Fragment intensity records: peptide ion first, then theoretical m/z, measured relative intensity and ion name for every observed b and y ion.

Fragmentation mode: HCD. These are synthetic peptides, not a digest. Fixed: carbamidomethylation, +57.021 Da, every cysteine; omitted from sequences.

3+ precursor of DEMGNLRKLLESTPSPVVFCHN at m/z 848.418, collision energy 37
133.06:36 (y1)
245.08:100 (b2)
270.12:74 (y2)
430.15:40 (y3)
436.71:20 (y7(2+))
529.28:14 (b9(2+))
577.22:48 (y4)
676.29:57 (y5)
775.36:14 (y6)
816.37:15 (b7)
872.41:57 (y7)
944.46:12 (b8)
959.44:21 (y8)
1056.49:39 (y9)

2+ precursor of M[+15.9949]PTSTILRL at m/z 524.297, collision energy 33
132.10:5 (y1)
245.10:60 (b2)
288.20:24 (y2)
346.14:8 (b3)
401.29:57 (y3)
433.18:1 (b4)
450.78:34 (y8(2+))
458.75:10 (b8(2+))
514.37:43 (y4)
615.42:48 (y5)
702.45:99 (y6)
803.50:100 (y7)
900.55:66 (y8)

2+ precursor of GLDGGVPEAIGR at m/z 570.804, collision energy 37
171.11:10 (b2)
175.12:6 (y1)
232.14:5 (y2)
286.14:3 (b3)
321.68:7 (y6(2+))
343.16:1 (b4)
345.22:2 (y3)
400.18:3 (b5)
416.26:14 (y4)
499.25:1 (b6)
545.30:4 (y5)
642.36:100 (y6)
741.43:4 (y7)
798.45:6 (y8)
855.47:18 (y9)
970.50:18 (y10)

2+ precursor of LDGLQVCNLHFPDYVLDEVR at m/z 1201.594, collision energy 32
175.12:14 (y1)
229.12:4 (b2)
274.19:18 (y2)
286.14:12 (b3)
403.23:29 (y3)
518.26:7 (y4)
527.28:8 (b5)
626.35:7 (b6)
631.34:11 (y5)
730.41:3 (y6)
888.92:7 (y14(2+))
893.47:33 (y7)
900.42:7 (b8)
938.46:7 (y15(2+))
1002.49:6 (y16(2+))
1013.51:12 (b9)
1087.54:17 (y18(2+))
1105.55:100 (y9)
1150.57:26 (b10)
1252.62:53 (y10)
1297.64:25 (b11)
1389.68:39 (y11)
1502.76:10 (y12)
1616.81:6 (y13)
1776.84:10 (y14)
1875.91:3 (y15)